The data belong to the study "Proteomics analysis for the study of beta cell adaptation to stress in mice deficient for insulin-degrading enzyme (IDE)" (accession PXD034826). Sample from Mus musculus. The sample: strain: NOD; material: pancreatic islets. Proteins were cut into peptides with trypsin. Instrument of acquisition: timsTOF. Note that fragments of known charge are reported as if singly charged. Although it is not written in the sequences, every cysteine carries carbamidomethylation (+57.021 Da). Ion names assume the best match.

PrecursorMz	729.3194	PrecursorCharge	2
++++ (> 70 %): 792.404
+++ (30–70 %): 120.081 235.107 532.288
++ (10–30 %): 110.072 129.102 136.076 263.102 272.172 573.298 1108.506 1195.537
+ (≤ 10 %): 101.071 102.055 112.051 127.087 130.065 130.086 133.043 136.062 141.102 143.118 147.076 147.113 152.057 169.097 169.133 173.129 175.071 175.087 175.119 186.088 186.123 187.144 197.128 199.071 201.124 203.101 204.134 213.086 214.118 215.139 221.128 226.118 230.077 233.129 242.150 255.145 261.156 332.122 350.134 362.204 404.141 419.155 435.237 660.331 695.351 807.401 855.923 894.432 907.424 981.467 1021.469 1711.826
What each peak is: 120.08 -> imm. F, 136.08 -> imm. Y, 147.08 -> int(SS-CO), 175.07 -> int(SS), 175.12 -> y1, 213.09 -> int(DP), 230.08 -> int(ND), 235.11 -> a2, 255.15 -> y2-NH3, 263.10 -> b2, 272.17 -> y2, 332.12 -> b3-H2O, 350.13 -> b3, 404.14 -> int(SSND), 419.16 -> b4-H2O, 435.24 -> y3, 532.29 -> y4, 695.35 -> y5, 792.40 -> y6, 907.42 -> y7, 1021.47 -> y8, 1108.51 -> y9, 1195.54 -> y10
Ranking:
1. DFSSNDPYPYPR (firm, 99%)
Calculated monoisotopic mass: 1456.6259 Da
Error: -1.1 ppm
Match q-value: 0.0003
Source protein: Neuroendocrine convertase 2 (Pcsk2, P21661)
Protein positions: 187-198
Specificity: one end was not made by the enzyme
Order taken from the database: D1-F2